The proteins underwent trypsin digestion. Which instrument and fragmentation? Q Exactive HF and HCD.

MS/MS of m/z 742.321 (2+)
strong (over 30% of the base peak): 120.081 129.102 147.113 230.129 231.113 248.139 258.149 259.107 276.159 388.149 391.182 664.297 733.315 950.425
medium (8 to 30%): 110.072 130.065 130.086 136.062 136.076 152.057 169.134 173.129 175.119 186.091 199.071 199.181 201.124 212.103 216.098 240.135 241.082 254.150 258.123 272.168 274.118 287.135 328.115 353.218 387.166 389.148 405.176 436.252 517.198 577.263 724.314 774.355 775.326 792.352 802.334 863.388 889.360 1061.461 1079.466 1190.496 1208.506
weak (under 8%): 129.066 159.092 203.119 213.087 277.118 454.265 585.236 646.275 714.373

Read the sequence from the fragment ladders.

Neutral precursor mass: 1482.627 Da, from m/z 742.321 at charge 2+.

We read the y series from the C-terminus, starting from water plus a proton (19.018):
y1 147.113: +128.095 = K
y2 276.159: +129.046 = E
y3 391.182: +115.023 = D
y4 577.263: +186.081 = W
y5 664.297: +87.034 = S
y6 792.352: +128.055 = Q
y7 863.388: +71.036 = A
y8 950.425: +87.037 = S
y9 1079.466: +129.041 = E
What is left from the last y ion to MH+: 404.17 = an unread stretch

So far the sequence reads (404.17 Da)ESAQSWDEK, with masses in place of the unread parts.

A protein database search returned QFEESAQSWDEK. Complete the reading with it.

404.17 = QFE (calculated 404.170)
The peptide's calculated mass is 1482.626 Da.

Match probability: 99%
Marked peaks: 248.14 (a2), 664.30 (y5), 147.11 (y1), 950.43 (y8), 129.10 (y1-18), 258.15 (y2-18), 733.32 (p-18^2), 276.16 (y2), 391.18 (y3), 259.11 (b2-17), 388.15 (b3-17), 120.08 (imm. F), 577.26 (y4), 130.09 (y1-17), 863.39 (y7), 1079.47 (y9), 258.12 (b2-18), 387.17 (b3-18), 775.33 (y6-17), 287.14 (int(SAQ)), 389.15 (int(SWD)), 792.35 (y6), 216.10 (int(QS)), 889.36 (b8-18), 802.33 (b7-18), 517.20 (b4-17), 1061.46 (y9-18), 405.18 (b3), 274.12 (int(SW)), 159.09 (imm. W), 277.12 (int(FE))